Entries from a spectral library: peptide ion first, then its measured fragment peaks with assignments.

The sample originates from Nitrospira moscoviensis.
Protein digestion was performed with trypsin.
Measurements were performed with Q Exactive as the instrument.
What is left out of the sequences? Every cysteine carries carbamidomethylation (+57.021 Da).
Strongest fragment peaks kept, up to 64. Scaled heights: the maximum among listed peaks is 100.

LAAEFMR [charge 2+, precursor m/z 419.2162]
69.070 ... 2;
70.065 ... 7;
71.086 ... 7;
72.081 ... 10;
72.464 ... 1;
72.467 ... 9;
72.471 ... 2;
74.060 ... 11;
75.256 ... 2;
84.045 ... 2 E-H2O immonium;
84.081 ... 8;
85.101 ... 5;
86.097 ... 100 L/I immonium;
104.053 ... 2 M immonium;
110.071 ... 5;
111.117 ... 2;
115.086 ... 4 AA-CO internal;
116.070 ... 3;
120.080 ... 14 F immonium;
129.102 ... 7;
130.066 ... 2;
130.085 ... 2;
131.081 ... 2;
143.081 ... 4 AA internal;
143.117 ... 4;
147.112 ... 5;
149.023 ... 6;
149.477 ... 2;
153.577 ... 2;
157.132 ... 15 a(2);
158.092 ... 3 y(1)-NH3;
159.075 ... 7;
159.460 ... 2;
175.118 ... 14 y(1);
183.113 ... 4;
185.128 ... 6 b(2);
200.139 ... 2;
201.085 ... 2 AE internal;
201.123 ... 2;
205.096 ... 2;
209.036 ... 2;
217.133 ... 2;
218.149 ... 3;
289.130 ... 2 y(2)-NH3;
301.013 ... 3;
453.225 ... 5 y(3);
498.636 ... 2;
505.278 ... 2;
565.307 ... 15;
653.303 ... 9 y(5);
678.390 ... 2;
724.339 ... 4 y(6);
836.148 ... 3
How sure: 0.90